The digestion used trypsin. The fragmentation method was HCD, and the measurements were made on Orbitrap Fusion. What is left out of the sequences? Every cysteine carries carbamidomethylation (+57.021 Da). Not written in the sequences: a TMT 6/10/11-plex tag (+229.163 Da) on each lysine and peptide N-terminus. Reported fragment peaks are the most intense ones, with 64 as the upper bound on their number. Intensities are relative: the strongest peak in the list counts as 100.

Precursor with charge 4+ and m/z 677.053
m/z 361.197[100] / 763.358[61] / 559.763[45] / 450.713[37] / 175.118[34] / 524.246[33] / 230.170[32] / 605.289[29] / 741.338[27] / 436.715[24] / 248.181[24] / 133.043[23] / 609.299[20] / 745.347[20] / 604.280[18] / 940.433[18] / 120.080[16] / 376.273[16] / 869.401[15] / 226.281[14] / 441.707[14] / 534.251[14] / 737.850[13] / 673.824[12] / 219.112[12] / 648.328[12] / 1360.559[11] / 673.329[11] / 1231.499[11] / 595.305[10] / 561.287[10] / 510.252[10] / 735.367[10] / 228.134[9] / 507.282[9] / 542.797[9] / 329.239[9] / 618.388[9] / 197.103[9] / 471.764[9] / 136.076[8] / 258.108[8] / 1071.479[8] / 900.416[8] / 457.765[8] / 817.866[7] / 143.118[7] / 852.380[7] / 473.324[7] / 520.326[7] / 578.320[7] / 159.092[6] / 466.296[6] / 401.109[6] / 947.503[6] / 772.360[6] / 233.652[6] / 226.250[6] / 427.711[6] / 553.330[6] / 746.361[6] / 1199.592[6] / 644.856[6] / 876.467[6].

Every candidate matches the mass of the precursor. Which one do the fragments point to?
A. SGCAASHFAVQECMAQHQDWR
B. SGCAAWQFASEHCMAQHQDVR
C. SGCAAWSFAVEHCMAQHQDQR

SGCAASHFAVQECMAQHQDWR, option A. The counts of b and y ions that match are 20 for A, 3 for B and 4 for C.

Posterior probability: 0.99
Assignments: 361.197 (y(2)), 763.358 (b(6)), 559.763 (b(9) 2+), 450.713 (b(7) 2+), 175.118 (y(1)), 524.246 (b(8) 2+), 230.170 (cleaved tag), 605.289 (b(4)), 741.338 (y(5)), 133.043 (Imm-C(cam)), 609.299 (b(10) 2+), 745.347 (b(6)-H2O), 604.280 (y(4)), 940.433 (y(7)), 120.080 (Imm-F), 869.401 (y(6)), 441.707 (b(7)-H2O 2+), 534.251 (b(3)), 737.850 (b(12) 2+), 219.112 (int. FA), 1360.559 (y(10)), 673.329 (b(11) 2+), 1231.499 (y(9)), 735.367 (a(6)), 228.134 (int. VQ), 258.108 (int. QE), 1071.479 (y(8)), 900.416 (b(7)), 817.866 (b(13) 2+), 852.380 (y(6)-NH3), 159.092 (Imm-W), 1199.592 (b(10)-H2O)